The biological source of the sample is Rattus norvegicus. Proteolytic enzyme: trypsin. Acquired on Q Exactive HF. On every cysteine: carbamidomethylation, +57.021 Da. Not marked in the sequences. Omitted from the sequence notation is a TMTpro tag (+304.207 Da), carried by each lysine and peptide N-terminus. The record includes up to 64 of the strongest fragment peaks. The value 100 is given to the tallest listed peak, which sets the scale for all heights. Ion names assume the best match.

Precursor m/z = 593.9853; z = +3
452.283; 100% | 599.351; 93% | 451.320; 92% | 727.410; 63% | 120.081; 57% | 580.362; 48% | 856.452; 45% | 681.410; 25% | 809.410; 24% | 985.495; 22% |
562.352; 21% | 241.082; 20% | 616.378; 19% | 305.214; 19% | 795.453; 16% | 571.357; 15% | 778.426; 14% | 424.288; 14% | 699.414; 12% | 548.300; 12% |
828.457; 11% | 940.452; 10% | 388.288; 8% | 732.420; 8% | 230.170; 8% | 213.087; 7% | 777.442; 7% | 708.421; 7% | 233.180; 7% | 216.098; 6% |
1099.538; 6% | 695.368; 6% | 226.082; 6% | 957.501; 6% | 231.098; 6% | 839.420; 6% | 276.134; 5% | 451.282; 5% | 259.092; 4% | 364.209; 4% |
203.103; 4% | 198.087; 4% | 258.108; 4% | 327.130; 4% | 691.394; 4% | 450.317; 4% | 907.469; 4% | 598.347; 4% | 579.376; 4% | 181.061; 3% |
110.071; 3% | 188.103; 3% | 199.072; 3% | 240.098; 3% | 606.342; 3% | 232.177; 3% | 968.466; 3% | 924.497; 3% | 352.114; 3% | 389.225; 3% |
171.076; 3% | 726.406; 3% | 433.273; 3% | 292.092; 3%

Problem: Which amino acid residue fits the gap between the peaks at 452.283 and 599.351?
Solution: Observed 147.068, residue mass 147.068, matched to phenylalanine (F).

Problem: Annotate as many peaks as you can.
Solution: y(1) +K = 451.320, y(2) +E = 580.362, y(3) +T = 681.410, y(4) +N = 795.453, y(5) +E = 924.497, b(1) +F = 452.283, b(2) +F = 599.351, b(3) +Q = 727.410, b(4) +E = 856.452, b(5) +E = 985.495, b(6) +N = 1099.538, y(2)-H2O = 562.352, y(4)-H2O = 777.442, y(4)-NH3 = 778.426, y(4)-H2O^2 = 389.225, y(5)-NH3 = 907.469, b(4)-NH3 = 839.420, b(5)-NH3 = 968.466, a(1) = 424.288, a(2) = 571.357, a(3) = 699.414, a(4) = 828.457, a(5) = 957.501, NT-CO internal = 188.103, NT-H2O internal = 198.087, TE-CO internal = 203.103, TE-H2O internal = 213.087, NT internal = 216.098, TE internal = 231.098, QE-H2O internal = 240.098, EE-H2O internal = 241.082, QE internal = 258.108, EE internal = 259.092, FQ internal = 276.134, immonium F = 120.081, whole tag = 305.214

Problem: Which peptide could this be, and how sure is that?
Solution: FFQEENTEK
ID confidence: secure, 99%